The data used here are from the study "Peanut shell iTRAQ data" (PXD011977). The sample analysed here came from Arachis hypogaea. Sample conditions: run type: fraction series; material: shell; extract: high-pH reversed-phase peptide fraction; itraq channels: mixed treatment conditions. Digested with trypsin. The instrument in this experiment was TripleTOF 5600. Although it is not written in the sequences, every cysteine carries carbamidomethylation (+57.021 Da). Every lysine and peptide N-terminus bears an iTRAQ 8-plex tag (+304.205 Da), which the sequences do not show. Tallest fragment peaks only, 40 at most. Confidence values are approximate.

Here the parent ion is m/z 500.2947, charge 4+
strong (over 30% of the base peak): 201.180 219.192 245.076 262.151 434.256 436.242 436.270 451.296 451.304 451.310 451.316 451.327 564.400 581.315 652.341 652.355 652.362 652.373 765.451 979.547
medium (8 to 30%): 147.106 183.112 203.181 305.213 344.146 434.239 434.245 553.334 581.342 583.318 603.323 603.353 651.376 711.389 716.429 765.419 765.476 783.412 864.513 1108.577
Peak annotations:
* 305.213 = intact tag
* 344.146 = int VDE
* 434.256 = b1
* 451.316 = y1
* 553.334 = a2
* 564.400 = y2
* 581.315 = b2
* 652.362 = b3
* 765.451 = b4
* 864.513 = b5
* 979.547 = b6
* 1108.577 = b7
Peptide matches: {"EFALVDEVNIIK": "confident, 99%"}
Mods: only the fixed ones; Chemical formula: C78[13C]14H152N20[15N]2O26; Monoisotopic mass: 1997.1659 Da; Matched intensity: 31%; Backbone bonds with an ion: 9 of 11; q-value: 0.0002; From protein: RRM domain-containing protein (Ahy_A06g026968, A0A445CM77); Residues: 37-48; Protein's organism: Arachis hypogaea; Measured neutral mass: 1997.150 Da; Residues the ladder does not order: V8-I10